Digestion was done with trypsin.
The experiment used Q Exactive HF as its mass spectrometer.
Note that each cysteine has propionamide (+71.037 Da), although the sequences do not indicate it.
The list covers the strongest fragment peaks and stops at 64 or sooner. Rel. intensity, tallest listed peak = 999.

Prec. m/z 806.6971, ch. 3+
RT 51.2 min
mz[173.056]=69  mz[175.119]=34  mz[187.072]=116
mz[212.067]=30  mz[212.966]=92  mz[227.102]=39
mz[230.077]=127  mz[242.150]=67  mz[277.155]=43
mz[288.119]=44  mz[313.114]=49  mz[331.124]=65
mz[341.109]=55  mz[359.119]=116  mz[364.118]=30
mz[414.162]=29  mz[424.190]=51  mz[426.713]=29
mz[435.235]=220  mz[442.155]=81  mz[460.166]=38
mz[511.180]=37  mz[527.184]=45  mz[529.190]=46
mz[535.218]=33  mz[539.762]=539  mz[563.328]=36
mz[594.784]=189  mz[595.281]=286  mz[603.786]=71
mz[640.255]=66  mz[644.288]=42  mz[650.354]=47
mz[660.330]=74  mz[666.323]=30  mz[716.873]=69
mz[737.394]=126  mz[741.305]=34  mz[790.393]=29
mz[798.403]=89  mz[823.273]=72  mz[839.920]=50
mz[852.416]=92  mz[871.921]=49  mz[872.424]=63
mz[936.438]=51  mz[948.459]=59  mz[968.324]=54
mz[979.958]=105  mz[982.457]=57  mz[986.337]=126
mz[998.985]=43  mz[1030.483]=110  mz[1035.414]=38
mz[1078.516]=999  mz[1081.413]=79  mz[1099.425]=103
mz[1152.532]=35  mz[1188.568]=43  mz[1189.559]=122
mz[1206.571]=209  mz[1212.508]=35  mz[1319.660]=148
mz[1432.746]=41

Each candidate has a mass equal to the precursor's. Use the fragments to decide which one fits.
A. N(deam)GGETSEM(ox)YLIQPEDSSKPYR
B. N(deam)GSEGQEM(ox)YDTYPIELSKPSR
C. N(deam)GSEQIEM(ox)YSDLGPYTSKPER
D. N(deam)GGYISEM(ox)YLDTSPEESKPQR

Answer A: N(deam)GGETSEM(ox)YLIQPEDSSKPYR. b and y ions matched to peaks: 28 for A, 2 for B, 2 for C and 3 for D.

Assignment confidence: very high, 99%
Labelled peaks:
mz,ion
173.056,b2
175.119,y1
187.072,internal-GE
212.067,b3-H2O
227.102,internal-PE
230.077,b3
242.150,internal-IQ
277.155,internal-YL
288.119,internal-GET
331.124,a4
341.109,b4-H2O
359.119,b4
364.118,internal-SEM(ox)
424.190,internal-M(ox)YL
426.713,y7^2
435.235,y3
442.155,b5-H2O
460.166,b5
529.190,b6-H2O
539.762,y9^2
563.328,y4
594.784,y10-H2O^2
595.281,y10-NH3^2
603.786,y10^2
644.288,internal-PEDSSK
650.354,y5
660.330,y11^2
716.873,y12^2
737.394,y6
798.403,y13^2
823.273,b8
839.920,y14-CH4SO^2
852.416,y7
871.921,y14^2
872.424,y14^2 M+1
936.438,y15^2
968.324,b9-H2O
979.958,y16^2
986.337,b9
1030.483,y17^2
1078.516,y9
1081.413,b10-H2O
1099.425,b10
1188.568,y10-H2O
1189.559,y10-NH3
1206.571,y10
1212.508,b11
1319.660,y11
1432.746,y12